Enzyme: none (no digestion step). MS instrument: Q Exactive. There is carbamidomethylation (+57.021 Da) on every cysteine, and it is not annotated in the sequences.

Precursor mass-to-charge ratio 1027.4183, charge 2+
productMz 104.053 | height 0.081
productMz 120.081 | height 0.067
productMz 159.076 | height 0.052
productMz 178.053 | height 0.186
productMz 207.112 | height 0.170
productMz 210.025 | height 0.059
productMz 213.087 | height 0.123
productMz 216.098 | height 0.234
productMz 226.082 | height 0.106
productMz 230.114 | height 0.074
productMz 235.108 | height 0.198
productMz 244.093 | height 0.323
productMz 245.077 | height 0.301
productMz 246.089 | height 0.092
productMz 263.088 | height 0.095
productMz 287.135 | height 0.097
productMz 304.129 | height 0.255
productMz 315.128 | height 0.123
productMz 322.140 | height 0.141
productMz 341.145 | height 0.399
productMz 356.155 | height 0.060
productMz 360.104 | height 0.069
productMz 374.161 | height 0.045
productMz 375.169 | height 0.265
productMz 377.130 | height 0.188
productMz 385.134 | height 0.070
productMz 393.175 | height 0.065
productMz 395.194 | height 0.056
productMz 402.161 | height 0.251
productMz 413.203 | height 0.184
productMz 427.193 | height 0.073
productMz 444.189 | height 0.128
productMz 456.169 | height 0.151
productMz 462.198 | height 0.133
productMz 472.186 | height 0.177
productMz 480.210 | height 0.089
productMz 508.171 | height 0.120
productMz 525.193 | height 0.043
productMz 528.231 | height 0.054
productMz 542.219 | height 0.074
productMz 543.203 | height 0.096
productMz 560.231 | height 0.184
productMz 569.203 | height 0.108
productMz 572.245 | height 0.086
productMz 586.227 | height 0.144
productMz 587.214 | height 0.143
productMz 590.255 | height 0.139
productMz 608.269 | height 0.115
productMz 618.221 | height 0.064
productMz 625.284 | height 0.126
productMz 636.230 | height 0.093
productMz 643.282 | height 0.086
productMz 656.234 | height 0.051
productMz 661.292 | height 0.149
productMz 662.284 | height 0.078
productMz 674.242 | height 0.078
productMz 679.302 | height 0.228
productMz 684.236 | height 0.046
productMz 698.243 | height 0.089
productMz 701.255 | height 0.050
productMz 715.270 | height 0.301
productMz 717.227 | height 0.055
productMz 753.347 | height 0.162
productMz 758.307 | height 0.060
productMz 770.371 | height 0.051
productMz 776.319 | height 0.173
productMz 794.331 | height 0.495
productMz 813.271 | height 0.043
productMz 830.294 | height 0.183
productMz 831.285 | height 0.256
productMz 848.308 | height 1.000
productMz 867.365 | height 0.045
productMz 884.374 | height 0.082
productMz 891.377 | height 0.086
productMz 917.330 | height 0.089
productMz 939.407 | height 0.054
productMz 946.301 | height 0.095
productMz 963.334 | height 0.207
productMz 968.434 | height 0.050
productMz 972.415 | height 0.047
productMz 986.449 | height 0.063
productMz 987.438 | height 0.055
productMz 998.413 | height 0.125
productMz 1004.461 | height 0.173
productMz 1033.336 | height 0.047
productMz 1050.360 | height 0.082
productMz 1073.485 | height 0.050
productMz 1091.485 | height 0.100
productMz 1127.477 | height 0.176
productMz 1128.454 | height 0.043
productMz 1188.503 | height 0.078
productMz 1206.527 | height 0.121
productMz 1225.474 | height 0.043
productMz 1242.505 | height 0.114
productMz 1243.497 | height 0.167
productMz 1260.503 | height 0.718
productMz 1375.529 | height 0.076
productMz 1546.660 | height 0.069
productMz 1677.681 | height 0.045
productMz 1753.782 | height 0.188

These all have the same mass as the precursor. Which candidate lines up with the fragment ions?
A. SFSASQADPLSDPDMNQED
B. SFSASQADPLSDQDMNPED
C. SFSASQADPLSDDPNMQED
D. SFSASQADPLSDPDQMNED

SFSASQADPLSDPDQMNED, labeled D. Per candidate, the matched b and y ions number 18 for A, 17 for B, 18 for C and 22 for D.

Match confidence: 99%
Peak identities:
  263.088 y2 +ED
  377.130 y3 +N
  508.171 y4 +M
  636.230 y5 +Q
  848.308 y7 +PD
  963.334 y8 +D
  1050.360 y9 +S
  1260.503 y11 +PL
  1375.529 y12 +D
  235.108 b2 +SF
  322.140 b3 +S
  393.175 b4 +A
  480.210 b5 +S
  608.269 b6 +Q
  679.302 b7 +A
  794.331 b8 +D
  891.377 b9 +P
  1004.461 b10 +L
  1091.485 b11 +S
  1206.527 b12 +D
  1546.660 b15 +PDQ
  1677.681 b16 +M
  245.077 y2-H2O
  360.104 y3-NH3
  618.221 y5-H2O
  830.294 y7-H2O
  831.285 y7-NH3
  946.301 y8-NH3
  1033.336 y9-NH3
  1242.505 y11-H2O
  304.129 b3-H2O
  375.169 b4-H2O
  462.198 b5-H2O
  590.255 b6-H2O
  661.292 b7-H2O
  662.284 b7-NH3
  776.319 b8-H2O
  986.449 b10-H2O
  987.438 b10-NH3
  1073.485 b11-H2O
  1188.503 b12-H2O
  207.112 a2
  159.076 internal-SA
  213.087 internal-DP
  216.098 internal-SQ
  244.093 internal-DQ
  246.089 internal-MN
  287.135 internal-ASQ
  315.128 internal-QAD
  341.145 internal-PDQ
  402.161 internal-SQAD
  413.203 internal-DPLS
  456.169 internal-DPDQ
  472.186 internal-PDQM
  586.227 internal-PDQMN
  625.284 internal-PLSDPD
  715.270 internal-PDQMNE
  104.053 M immonium
  120.081 F immonium
  1243.497 y11-H2O isotope